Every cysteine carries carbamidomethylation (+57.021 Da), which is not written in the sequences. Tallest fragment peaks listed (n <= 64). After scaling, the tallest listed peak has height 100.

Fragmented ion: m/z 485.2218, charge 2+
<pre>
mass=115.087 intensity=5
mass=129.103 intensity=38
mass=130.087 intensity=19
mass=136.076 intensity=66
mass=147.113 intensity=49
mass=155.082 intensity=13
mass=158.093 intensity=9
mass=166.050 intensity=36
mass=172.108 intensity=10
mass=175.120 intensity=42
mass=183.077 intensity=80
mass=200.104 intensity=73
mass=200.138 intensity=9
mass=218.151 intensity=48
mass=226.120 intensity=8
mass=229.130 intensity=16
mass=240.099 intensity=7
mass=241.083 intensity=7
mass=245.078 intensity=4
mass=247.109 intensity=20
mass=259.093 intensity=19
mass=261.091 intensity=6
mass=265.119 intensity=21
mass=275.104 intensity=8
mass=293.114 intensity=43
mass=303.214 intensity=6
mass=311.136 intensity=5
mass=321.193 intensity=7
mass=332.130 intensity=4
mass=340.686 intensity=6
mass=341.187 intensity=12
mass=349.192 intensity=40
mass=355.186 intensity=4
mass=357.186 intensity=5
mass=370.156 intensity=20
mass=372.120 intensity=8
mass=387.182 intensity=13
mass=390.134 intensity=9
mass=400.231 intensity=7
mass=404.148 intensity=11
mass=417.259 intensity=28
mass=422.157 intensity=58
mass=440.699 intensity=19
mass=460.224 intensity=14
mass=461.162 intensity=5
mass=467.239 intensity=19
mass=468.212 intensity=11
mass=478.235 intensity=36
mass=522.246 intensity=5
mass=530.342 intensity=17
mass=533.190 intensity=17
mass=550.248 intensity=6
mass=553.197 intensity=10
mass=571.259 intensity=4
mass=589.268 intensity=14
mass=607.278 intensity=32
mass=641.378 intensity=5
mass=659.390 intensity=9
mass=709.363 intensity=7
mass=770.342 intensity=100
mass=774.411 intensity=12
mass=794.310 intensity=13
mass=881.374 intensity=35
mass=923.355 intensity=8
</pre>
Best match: AQYEEMAK
Probability correct: 99%
PTMs: none; Molecular formula: C41H64N10O15S; Calculated monoisotopic mass: 968.4273 Da; Error: +1.8 ppm; Explained intensity: 68%; From protein: Keratin, type II cytoskeletal 7 (KRT7, P08729); Position in protein: 266-273; Protein's organism: Homo sapiens; Neutral mass: 968.429 Da; Order not shown by the fragments: A1-Q2
Ion assignments: y6 at 770.342, b2-NH3 at 183.077, b2 at 200.104, imm(Y) at 136.076, int(YEE) at 422.157, y1 at 147.113, y2 at 218.151, int(YE) at 293.114, y3 at 349.192, y1-H2O at 129.103, y4 at 478.235, y7-NH3 at 881.374, y5 at 607.278, int(YE-CO) at 265.119, y1-NH3 at 130.087, y7-H2O++ at 440.699, int(EE) at 259.093, y4-H2O at 460.224, y5-H2O at 589.268, int(YEE-H2O) at 404.148, int(YEEM) at 553.197, a2 at 172.108, int(EEM) at 390.134, y2-H2O at 200.138, int(YE-H2O) at 275.104, int(EE-H2O) at 241.083, int(EM) at 261.091, int(EMA) at 332.130

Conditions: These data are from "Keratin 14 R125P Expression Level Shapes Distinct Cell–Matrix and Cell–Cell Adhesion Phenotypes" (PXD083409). The sample derives from Homo sapiens. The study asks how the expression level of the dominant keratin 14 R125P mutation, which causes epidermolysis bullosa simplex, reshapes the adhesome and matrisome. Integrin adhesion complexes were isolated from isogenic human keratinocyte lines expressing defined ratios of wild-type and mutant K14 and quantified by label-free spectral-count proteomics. Sample details: material: integrin adhesion complexes from keratinocytes; time: 72 h culture; extract: DTBP-crosslinked integrin adhesion complex isolation, in-gel trypsin digestion. Proteins were digested with trypsin. Spectra were acquired on Q Exactive HF.